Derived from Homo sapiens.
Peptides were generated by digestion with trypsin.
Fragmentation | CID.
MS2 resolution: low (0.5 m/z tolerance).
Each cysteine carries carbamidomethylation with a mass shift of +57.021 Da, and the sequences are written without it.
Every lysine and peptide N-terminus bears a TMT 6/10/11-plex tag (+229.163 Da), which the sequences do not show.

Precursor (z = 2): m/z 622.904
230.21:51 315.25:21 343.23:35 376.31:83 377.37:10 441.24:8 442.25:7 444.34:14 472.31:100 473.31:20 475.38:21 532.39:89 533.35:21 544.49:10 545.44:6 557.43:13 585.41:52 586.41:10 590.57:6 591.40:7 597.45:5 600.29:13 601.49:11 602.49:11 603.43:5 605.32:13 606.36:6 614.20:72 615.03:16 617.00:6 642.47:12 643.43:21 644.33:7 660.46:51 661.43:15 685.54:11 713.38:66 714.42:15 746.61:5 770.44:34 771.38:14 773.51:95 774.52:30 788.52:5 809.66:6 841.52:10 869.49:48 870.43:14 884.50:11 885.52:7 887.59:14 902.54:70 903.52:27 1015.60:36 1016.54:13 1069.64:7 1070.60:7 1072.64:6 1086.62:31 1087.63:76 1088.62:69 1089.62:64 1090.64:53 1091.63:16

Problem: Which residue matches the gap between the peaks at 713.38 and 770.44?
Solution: The gap amounts to 57.06; the matching residue is glycine (G) at residue mass 57.02.

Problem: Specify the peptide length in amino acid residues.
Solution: 7 residues long.

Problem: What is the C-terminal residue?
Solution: Lysine [K].

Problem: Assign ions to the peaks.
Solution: 472.31 b2 | 773.51 y5 | 532.39 y3 | 376.31 y1 | 614.20 precursor-H2O(2+) | 902.54 y6 | 713.38 b4 | 585.41 b3 | 660.46 y4 | 869.49 b6 | 343.23 b1 | 770.44 b5 | 774.52 y5 13C | 903.52 y6 13C | 533.35 y3 13C | 475.38 y2 | 643.43 y4-NH3 | 315.25 a1 | 473.31 b2 13C | 714.42 b4 13C | 661.43 y4 13C | 870.43 b6 13C | 444.34 a2 | 771.38 b5 13C | 557.43 a3 | 642.47 y4-H2O | 884.50 y6-H2O | 841.52 a6 | 586.41 b3 13C | 377.37 y1 13C | 644.33 y4-NH3 13C

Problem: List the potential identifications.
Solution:
  LELQGVK (confidence 99%)

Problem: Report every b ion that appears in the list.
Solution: b1, b2, b3, b4, b5 and b6.

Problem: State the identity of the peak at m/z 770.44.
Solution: What appears at m/z 770.44 is b5, namely the first 5 residues (LELQG), charge 1+.

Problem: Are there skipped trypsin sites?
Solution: The peptide contains none.

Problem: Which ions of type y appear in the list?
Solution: y1, y2, y3, y4, y5 and y6.